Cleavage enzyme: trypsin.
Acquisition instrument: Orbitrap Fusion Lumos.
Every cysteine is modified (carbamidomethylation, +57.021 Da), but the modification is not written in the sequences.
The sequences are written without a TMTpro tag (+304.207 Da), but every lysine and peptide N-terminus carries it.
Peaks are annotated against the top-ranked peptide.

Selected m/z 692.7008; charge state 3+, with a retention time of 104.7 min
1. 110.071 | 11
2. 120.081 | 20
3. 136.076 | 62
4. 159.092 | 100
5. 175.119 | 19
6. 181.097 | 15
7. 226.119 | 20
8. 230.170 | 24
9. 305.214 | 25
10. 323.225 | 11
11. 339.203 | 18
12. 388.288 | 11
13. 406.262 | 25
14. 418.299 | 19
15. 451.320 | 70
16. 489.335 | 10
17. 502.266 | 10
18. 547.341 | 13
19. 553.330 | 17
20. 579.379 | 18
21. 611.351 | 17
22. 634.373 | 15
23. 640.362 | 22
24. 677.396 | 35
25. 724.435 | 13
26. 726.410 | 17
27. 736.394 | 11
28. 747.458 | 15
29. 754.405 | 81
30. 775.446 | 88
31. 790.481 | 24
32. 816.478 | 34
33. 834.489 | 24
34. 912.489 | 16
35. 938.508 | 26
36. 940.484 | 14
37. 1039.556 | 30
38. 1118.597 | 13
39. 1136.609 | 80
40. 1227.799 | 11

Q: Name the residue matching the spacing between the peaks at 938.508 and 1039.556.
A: Peak-to-peak difference 101.048; matches threonine (T), residue mass 101.048.

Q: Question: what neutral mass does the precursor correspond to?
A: It is 2075.081 Da, since (m/z − 1.00728) × 3 gives that value.

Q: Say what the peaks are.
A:
y1: 175.119
y6: 775.446
y7: 938.508
y8: 1039.556
y9: 1136.609
b1: 406.262
b2: 553.330
b3: 640.362
b4: 754.405
b5: 940.484
y9-H2O: 1118.597
b4-H2O: 736.394
a4: 726.410
a5: 912.489
internal-PQ: 226.119
internal-PQL: 339.203
internal-YPQL: 502.266
Imm-F: 120.081
Imm-Y: 136.076
Imm-W: 159.092
intact tag: 305.214

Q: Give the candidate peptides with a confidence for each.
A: TFSNWPTYPQLYVR
Assignment confidence: high

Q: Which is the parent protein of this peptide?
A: Glutaredoxin-3 (Glrx3, Q9CQM9), residues 297 to 310.

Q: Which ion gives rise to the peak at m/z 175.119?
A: The peak at m/z 175.119 is assigned to y1, which represents the last residue (R), charge 1+.